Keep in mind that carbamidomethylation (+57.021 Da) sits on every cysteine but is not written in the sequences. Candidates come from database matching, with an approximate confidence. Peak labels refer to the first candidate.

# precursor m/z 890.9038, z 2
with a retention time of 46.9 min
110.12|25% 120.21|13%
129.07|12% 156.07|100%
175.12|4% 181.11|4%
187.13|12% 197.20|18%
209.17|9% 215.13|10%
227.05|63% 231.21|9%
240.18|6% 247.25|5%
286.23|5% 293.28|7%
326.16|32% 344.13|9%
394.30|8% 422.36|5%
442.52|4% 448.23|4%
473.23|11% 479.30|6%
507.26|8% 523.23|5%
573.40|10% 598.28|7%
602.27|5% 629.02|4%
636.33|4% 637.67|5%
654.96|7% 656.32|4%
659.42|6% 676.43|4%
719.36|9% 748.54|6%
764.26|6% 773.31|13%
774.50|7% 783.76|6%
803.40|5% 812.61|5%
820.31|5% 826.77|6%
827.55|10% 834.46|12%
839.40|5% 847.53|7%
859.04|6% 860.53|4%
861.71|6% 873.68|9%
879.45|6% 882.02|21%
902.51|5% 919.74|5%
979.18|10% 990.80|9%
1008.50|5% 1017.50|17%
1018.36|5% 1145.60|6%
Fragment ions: 156.07 y1; 227.05 y2; 326.16 y3; 473.23 y4; 602.27 y5; 659.42 y6; 773.31 y7; 902.51 y8; 1017.50 y9; 1145.60 y10; 573.40 y10++; 834.46 y14++; 215.13 b2; 344.13 b3; 507.26 b4; 636.33 b5; 764.26 b6; 879.45 b7; 1008.50 b8; 209.17 y2-H2O; 197.20 b2-H2O; 187.13 a2; 479.30 a4; 719.36 y12++ or b12-H2O++; 882.02 prec-H2O++; 110.12 imm(H); 120.21 imm(F); 774.50 y7 13C; 1018.36 y9 13C
Top hit: ITEYEKDENGEFVAH
Confidence: secure
Modifications: none | Chemical formula: C78H113N19O29 | Intensity explained: 68% | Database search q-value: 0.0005 | Neutral mass: 1779.793 Da | Cleavage: one end was not made by the enzyme | Order not shown by the fragments: none

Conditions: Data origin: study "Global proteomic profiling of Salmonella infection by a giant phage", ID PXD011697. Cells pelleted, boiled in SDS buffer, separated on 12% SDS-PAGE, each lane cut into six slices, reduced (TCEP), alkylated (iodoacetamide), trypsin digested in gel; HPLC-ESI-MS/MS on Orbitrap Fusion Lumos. Conditions of this sample: organism: Salmonella enterica serovar Typhimurium; material: cells; medium: M9CA medium with glucose. Digested with trypsin. Source instrument: Orbitrap Fusion Lumos. Low-resolution MS/MS; allow 0.5 m/z on fragment masses.